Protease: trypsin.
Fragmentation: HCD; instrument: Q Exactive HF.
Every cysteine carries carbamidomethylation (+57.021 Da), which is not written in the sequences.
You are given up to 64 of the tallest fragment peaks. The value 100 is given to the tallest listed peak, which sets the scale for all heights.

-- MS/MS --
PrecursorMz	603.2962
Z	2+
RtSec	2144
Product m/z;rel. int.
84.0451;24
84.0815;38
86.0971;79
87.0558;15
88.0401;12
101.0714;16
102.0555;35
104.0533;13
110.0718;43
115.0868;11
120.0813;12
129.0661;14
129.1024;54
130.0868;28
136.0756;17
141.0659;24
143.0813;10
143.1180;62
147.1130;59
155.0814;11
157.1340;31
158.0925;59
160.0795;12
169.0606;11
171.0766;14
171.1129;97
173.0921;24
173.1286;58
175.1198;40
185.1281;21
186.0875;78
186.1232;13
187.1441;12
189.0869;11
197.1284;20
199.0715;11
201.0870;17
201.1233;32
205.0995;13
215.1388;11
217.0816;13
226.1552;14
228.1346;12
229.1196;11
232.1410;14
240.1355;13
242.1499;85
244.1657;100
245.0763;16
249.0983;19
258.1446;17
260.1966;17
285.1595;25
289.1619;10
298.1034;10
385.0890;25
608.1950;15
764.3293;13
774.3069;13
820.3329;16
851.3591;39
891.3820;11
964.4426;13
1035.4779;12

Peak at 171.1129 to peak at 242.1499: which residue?
Gap 71.0370: alanine (A), residue mass 71.0371.

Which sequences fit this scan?
VAALSGCSTDPK
Conf.: near certain

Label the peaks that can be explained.
y1 at 147.11, y2 at 244.17, y7 at 764.33, y8 at 851.36, y9 at 964.44, y10 at 1035.48, b2 at 171.11, b3 at 242.15, y1-H2O at 129.10, y1-NH3 at 130.09, y2-H2O at 226.16, a2 at 143.12, internal LSG-H2O at 240.14, internal LSG at 258.14, K-NH3 immonium at 84.08, L/I immonium at 86.10, D immonium at 88.04

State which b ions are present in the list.
b2 and b3.

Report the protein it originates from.
L-2-hydroxyglutarate dehydrogenase, mitochondrial (Y45G12B.3, Q9N4Z0, Caenorhabditis elegans), residues 236 to 247 (other genes whose proteins hold it: 1).